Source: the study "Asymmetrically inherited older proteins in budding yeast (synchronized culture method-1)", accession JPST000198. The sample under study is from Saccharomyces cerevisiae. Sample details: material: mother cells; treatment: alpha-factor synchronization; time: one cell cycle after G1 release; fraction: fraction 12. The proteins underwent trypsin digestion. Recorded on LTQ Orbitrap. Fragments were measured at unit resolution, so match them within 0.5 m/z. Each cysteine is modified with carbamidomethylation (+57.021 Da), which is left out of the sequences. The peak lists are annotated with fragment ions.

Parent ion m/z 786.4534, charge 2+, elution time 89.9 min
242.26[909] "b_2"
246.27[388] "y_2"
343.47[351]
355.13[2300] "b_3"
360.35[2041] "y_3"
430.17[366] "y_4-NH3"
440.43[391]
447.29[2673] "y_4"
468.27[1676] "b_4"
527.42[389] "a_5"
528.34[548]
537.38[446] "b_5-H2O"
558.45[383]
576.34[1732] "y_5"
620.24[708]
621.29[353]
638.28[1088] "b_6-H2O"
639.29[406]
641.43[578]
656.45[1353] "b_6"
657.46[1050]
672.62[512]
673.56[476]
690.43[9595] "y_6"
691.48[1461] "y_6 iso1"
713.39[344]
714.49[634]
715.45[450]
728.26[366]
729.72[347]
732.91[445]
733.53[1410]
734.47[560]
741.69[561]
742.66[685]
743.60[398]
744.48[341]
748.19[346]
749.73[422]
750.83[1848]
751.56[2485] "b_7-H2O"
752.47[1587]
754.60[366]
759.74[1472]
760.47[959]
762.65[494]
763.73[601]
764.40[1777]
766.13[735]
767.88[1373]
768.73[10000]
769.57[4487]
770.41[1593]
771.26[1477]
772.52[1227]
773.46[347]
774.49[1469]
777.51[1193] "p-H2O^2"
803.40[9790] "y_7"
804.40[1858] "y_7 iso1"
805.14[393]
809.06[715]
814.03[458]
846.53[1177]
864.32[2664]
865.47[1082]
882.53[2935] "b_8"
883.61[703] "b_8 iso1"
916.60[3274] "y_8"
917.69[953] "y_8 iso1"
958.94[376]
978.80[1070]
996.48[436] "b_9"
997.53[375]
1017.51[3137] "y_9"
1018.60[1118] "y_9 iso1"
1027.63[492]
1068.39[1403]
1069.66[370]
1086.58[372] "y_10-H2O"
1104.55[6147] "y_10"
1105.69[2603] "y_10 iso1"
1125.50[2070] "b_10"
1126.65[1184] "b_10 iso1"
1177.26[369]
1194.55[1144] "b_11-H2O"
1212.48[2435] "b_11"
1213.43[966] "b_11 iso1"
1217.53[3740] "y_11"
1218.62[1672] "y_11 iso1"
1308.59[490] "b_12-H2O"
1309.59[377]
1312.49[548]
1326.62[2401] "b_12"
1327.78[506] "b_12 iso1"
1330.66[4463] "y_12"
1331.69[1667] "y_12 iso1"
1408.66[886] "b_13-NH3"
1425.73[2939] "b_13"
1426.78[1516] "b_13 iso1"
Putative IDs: {"IQILSTLINESNVK": "99%"}
Modified residues: none
Elemental formula: C69H122N18O23
Matched intensity: 62%
Bonds covered: 12 of 13
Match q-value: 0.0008
Protein: AP-3 complex subunit beta (APL6, P46682)
Protein's organism: Saccharomyces cerevisiae
Neutral mass: 1570.892 Da
Order taken from the database: I1-Q2